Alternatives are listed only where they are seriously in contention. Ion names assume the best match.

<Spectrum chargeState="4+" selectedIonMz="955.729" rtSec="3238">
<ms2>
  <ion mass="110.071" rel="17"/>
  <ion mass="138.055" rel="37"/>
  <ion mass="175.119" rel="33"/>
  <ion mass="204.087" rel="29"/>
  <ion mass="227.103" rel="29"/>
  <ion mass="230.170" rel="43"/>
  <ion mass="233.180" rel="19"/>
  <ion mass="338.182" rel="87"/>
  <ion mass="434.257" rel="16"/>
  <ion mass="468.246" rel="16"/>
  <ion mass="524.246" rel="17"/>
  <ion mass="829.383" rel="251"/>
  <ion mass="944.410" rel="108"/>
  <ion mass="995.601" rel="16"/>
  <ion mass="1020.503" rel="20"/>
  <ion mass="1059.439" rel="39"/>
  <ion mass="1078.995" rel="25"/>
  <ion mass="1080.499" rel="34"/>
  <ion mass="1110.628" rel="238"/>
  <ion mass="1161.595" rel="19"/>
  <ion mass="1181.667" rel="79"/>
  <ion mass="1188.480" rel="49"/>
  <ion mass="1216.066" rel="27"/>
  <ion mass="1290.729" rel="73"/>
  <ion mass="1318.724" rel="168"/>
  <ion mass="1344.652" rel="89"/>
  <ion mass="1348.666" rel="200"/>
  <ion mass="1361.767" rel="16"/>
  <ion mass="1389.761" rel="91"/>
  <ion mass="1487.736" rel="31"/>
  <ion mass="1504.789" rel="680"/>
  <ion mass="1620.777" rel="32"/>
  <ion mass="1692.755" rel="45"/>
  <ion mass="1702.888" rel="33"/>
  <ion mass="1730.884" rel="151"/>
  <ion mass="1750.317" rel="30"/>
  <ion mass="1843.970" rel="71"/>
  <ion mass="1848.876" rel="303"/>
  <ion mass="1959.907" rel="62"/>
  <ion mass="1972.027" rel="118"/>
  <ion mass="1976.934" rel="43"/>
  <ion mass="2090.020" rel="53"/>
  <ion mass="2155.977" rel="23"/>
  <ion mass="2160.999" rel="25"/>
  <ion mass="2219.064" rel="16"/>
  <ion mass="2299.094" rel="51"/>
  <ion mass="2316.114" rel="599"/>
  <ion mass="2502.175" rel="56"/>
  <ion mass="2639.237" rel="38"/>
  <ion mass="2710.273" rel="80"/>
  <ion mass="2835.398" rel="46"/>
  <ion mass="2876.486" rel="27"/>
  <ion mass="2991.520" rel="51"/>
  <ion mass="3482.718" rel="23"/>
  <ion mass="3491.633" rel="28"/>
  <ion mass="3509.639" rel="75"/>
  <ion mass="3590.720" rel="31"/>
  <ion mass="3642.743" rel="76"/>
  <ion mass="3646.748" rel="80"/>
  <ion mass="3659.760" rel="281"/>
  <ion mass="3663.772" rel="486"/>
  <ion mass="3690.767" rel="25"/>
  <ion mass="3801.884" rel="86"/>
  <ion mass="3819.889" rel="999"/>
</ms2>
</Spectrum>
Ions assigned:
3819.889: prec
1504.789: b8
2316.114: y17
1848.876: y13
829.383: y7
1110.628: b4
1318.724: b6
1730.884: b10
1972.027: b12
944.410: y8
1389.761: b7
338.182: y2
2710.273: y21
1181.667: b5
1290.729: a6
1843.970: b11
1959.907: y14-NH3
2502.175: y19
2090.020: y15
2991.520: b18
2299.094: y17-NH3
1188.480: y10
1976.934: y14
1059.439: y9
2639.237: y20
175.119: y1
1702.888: a10
1620.777: y11
227.103: int. PE
2876.486: b17
1216.066: y18++
3482.718: b23
1020.503: int. PMK[+304.2071]EDD
524.246: y4
110.071: imm. H
1361.767: a7
434.257: b1
468.246: int. PEIQ
995.601: b3
2219.064: y16
Best hit: [+304.2071]-EK[+304.2071]EDAHADPEIQPMK[+304.2071]EDDGTFGEYR
Confidence in the match: near certain
Modified residues: a TMTpro tag on the N-terminus, a TMTpro tag on K2 and a TMTpro tag on K15 | Calculated mass: 3818.8879 Da | Protein's organism: Rattus norvegicus | Precursor neutral mass: 3818.887 Da | Order taken from the database: K2-E3, P13-M14, G19-F21, G22-E23

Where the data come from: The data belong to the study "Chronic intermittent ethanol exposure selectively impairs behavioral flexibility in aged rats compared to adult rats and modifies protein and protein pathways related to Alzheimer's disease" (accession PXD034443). Material from Rattus norvegicus was analysed. Sample details: material: hippocampus; time: young adult (8 weeks old at start); tmt mix: ethanol gavage and water gavage rats; fraction: 12. Proteins were cut into peptides with trypsin. The data come from Q Exactive HF.